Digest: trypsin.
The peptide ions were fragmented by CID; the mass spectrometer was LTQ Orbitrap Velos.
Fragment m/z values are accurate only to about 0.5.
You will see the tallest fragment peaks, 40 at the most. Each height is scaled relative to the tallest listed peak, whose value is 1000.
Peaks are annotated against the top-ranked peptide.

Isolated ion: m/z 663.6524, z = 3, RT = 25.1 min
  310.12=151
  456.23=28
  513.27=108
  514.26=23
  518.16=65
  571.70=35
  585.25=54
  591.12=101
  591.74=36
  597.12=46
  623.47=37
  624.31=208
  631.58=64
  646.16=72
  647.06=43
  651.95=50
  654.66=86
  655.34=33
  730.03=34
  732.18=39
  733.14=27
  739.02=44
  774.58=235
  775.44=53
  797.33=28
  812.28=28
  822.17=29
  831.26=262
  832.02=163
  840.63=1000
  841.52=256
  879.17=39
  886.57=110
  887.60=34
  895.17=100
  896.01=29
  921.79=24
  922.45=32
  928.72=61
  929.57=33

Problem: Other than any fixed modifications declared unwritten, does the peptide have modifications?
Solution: No, there is none to report.

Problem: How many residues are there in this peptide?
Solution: Its length is 17 residues.

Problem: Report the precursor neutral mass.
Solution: Using (m/z − 1.00728) × 3, the mass is 1987.935 Da.

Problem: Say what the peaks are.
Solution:
310.12 → y2
513.27 → b5
514.26 → b5 M+1
591.12 → y15-H2O^3
624.31 → y10^2 or b6-NH3
655.34 → y5-H2O
739.02 → y12^2
774.58 → y13^2
831.26 → y14^2 or b15-H2O^2
840.63 → b15^2
895.17 → y15^2

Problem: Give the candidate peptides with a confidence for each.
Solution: AEQLAQTHHTQAFTDYK, near certain